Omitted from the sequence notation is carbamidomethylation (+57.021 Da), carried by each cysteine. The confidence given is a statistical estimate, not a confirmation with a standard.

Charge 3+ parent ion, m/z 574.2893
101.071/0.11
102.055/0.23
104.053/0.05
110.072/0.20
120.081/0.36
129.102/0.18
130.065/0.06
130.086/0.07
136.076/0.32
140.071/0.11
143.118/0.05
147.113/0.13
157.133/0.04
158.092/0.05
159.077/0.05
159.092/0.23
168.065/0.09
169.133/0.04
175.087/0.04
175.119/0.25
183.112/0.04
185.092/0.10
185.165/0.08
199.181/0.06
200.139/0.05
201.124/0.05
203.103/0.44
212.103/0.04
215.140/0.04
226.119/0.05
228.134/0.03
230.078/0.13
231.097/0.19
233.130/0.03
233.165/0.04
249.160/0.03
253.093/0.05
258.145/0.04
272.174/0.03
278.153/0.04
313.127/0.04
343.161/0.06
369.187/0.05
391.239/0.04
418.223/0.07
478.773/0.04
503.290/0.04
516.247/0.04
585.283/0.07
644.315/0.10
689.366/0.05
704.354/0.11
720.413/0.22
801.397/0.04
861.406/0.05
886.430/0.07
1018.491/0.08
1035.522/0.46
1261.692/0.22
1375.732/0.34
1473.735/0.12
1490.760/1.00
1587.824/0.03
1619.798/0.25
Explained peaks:
y1 +R	175.119
y5	720.413
y6++ +D	418.223
y8 +AE	1035.522
y10 +LI	1261.692
y11 +N	1375.732
y12 +D	1490.760
y13 +E	1619.798
b2 +TE	231.097
y1-NH3	158.092
y8-NH3	1018.491
y12-NH3	1473.735
y13-H2O++	801.397
a2	203.103
int(NL-CO)	200.139
int(NL)	228.134
int(DN)	230.078
int(DNL)	343.161
imm E	102.055
imm F	120.081
Best hit: TEDNLIAEDEFLRR
Match confidence: high
Formula: C73H117N21O27
Precursor error: +1.9 ppm
Explained intensity: 59%
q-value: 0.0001
Protein: Splicing factor 3A subunit 1 isoform X1 (sf3a1, A0AC58G8E2)
Position in protein: 674-687
Organism: Danio rerio
Neutral mass: 1719.846 Da
Residues whose order the peaks leave open: A7-E8, E10-R13

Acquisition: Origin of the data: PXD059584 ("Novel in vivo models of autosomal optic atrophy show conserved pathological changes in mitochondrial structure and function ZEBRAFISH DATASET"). Sampled organism(s): Danio rerio. Conditions of this sample: material: larval heads. The sample was digested using trypsin. The instrument in this experiment was Q Exactive. Fragment peaks have been charge-reduced to 1+ wherever their charge could be determined.